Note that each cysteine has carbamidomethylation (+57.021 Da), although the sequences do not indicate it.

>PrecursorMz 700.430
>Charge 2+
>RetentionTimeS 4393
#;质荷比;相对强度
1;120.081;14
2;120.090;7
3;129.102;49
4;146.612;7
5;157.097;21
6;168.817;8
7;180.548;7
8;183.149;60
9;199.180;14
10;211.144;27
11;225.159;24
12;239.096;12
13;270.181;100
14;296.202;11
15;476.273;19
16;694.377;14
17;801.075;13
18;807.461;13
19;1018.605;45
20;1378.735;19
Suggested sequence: GVILPIIFASLEK (prob. 90%)
Modifications: none
Elemental formula: C68H114N14O17
Calculated mass: 1398.8486 Da
Explained intensity: 66%
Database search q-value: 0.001
Source protein: Serine/threonine protein phosphatase 2A 57 kDa regulatory subunit B' alpha isoform (B'ALPHA, O04375)
Precursor neutral mass: 1398.845 Da
Order taken from the database: G1-V2, L4-I6, F8-A9, S10-K13
Explained peaks: imm. F 120.081, a(2) 129.102, b(2) 157.097, internal LP-CO 183.149, internal LP 211.144, b(3) 270.181, y(4) 476.273, y(6) 694.377, y(7) 807.461

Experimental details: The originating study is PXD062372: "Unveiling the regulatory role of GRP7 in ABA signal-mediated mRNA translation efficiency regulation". Source organism: Arabidopsis thaliana. Sample details: material: seedlings, 3 days old; strain: Col-0; genotype: pACTIN2::FLAG-eL18y transgenic; extract: anti-FLAG immunoprecipitate; method: in-gel digest, nanoLC-MS/MS Q Exactive. The protein sample was treated with trypsin for digestion. For these spectra the fragmentation method was HCD.